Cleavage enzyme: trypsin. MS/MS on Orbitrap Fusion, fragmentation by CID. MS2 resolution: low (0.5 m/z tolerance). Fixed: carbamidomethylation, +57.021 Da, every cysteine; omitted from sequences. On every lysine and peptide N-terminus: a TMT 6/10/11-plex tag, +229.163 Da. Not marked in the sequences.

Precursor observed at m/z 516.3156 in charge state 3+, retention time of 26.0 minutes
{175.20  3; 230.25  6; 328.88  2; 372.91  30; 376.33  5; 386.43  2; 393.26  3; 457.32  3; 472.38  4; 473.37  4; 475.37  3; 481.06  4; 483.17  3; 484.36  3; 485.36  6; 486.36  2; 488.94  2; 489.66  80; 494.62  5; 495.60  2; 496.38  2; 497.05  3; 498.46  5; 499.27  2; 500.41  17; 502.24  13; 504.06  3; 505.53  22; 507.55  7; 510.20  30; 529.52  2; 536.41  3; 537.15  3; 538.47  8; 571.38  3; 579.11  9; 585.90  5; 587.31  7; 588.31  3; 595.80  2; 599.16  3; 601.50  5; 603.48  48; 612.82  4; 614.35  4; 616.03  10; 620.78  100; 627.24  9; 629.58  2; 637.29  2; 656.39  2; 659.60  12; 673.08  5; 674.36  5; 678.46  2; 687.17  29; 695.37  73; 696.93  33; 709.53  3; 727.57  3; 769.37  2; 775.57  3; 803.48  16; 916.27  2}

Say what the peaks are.
175.20 -> y1; 372.91 -> y4²⁺; 616.03 -> y9²⁺; 473.37 -> b3; 674.36 -> b5; 803.48 -> b6; 687.17 -> b9²⁺

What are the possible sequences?
SGVNSELVKR
Probability correct: 0.99
Could also be: none found

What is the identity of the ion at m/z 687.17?
m/z 687.17 is assigned as b9²⁺, that is, the first 9 residues (SGVNSELVK), charge 2+.

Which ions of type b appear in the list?
b3, b5, b6 and b9.

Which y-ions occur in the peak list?
y1, y4 and y9.